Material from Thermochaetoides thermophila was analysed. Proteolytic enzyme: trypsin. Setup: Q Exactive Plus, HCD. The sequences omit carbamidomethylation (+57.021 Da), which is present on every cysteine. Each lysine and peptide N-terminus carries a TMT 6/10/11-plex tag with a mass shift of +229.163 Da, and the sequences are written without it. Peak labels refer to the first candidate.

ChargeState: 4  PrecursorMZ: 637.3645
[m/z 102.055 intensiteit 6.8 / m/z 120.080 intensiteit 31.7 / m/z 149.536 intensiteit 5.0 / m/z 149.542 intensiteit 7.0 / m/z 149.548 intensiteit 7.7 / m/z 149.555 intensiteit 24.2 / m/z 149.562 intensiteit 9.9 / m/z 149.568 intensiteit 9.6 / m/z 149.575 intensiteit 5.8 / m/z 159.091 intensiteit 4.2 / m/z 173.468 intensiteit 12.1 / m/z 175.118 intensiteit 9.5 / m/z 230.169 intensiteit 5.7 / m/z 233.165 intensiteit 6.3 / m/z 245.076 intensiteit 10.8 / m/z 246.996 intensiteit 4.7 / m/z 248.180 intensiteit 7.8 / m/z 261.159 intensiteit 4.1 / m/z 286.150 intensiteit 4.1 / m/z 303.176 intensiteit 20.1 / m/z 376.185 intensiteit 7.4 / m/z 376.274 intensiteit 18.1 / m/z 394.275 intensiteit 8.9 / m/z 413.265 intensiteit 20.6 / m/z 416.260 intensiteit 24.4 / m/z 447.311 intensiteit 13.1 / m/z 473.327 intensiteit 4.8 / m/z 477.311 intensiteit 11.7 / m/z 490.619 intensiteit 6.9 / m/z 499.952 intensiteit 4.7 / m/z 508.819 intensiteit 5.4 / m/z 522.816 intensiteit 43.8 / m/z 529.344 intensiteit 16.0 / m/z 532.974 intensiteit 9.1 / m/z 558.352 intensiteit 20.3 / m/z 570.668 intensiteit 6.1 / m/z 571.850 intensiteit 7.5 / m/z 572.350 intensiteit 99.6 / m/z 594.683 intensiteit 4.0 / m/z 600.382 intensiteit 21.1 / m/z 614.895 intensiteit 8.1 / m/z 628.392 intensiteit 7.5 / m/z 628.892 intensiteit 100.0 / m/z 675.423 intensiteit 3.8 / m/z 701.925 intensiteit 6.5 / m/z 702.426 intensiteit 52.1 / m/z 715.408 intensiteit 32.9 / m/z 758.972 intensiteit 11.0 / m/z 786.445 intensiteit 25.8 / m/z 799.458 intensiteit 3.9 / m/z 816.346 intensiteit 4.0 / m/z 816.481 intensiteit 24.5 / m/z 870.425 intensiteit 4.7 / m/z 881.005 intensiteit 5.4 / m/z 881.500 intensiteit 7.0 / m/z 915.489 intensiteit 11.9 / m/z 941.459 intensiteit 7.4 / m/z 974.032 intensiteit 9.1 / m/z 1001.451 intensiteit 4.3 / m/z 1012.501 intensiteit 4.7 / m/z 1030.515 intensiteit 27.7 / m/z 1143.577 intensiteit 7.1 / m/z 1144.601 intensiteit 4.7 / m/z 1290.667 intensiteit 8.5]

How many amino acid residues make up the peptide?
Number of residues: 19.

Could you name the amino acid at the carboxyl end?
R = arginine.

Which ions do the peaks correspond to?
102.055 is imm. E | 120.080 is imm. F | 175.118 is y1 | 230.169 is tag ion | 233.165 is internal IF-CO | 245.076 is internal DE | 261.159 is internal IF | 286.150 is y3-NH3 | 303.176 is y3 | 376.185 is internal FLD | 394.275 is b3 2+ | 416.260 is y4 | 522.816 is b5 2+ | 529.344 is y5 | 572.350 is b6 2+ | 600.382 is y6 | 628.892 is b7 2+ | 702.426 is b8 2+ | 715.408 is y7 | 758.972 is b9 2+ | 786.445 is y8 | 816.481 is b10 2+ | 881.005 is b11 2+ | 881.500 is b11 2+ 13C | 915.489 is y9 | 974.032 is b13 2+ | 1012.501 is y10-H2O | 1030.515 is y10 | 1290.667 is y12

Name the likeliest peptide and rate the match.
KLSPCVIFLDEADALLGAR (99%)